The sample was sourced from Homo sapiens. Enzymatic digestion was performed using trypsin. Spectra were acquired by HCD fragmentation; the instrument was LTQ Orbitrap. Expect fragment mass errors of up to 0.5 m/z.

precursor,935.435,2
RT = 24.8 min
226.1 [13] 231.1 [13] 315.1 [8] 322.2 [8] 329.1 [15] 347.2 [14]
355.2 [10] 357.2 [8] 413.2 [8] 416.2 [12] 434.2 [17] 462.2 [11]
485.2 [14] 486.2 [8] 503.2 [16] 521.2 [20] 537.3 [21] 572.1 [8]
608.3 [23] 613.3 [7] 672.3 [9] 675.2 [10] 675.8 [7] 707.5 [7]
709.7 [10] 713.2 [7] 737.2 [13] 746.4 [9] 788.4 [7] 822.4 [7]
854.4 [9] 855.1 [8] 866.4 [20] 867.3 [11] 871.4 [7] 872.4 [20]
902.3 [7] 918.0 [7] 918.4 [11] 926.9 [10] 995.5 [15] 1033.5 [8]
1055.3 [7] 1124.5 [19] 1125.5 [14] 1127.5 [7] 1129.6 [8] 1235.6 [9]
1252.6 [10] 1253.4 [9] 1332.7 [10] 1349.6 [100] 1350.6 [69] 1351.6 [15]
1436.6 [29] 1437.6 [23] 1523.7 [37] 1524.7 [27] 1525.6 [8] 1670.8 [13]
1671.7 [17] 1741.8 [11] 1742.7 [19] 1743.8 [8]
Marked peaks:
- y5, 537.3
- y6, 608.3
- y8, 866.4
- y9, 995.5
- y10, 1124.5
- y11, 1252.6
- y12, 1349.6
- y12 2+, 675.2
- y13, 1436.6
- y14, 1523.7
- y15, 1670.8
- y16, 1741.8
- y16 2+, 871.4
- b3, 347.2
- b4, 434.2
- b5, 521.2
- b7, 746.4
- y3-H2O, 315.1
- y4-H2O, 462.2
- y11-NH3, 1235.6
- b3-H2O, 329.1
- b4-H2O, 416.2
- b5-H2O, 503.2
- y8 isotope, 867.3
- y10 isotope, 1125.5
- y11 isotope, 1253.4
- y12 isotope, 1350.6
- y13 isotope, 1437.6
- y14 isotope, 1524.7
Proposed peptides:
#1 KAFSSPQEEEEAGFTGR: firm
Mods: none; Molecular formula: C80H120N22O30; Share of listed intensity explained: 63%; Cleavages seen: 11 of 16; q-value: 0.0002; Protein match: Elongin-A (ELOA, Q14241); Residues: 512-528; Species: Homo sapiens; Neutral mass: 1868.855 Da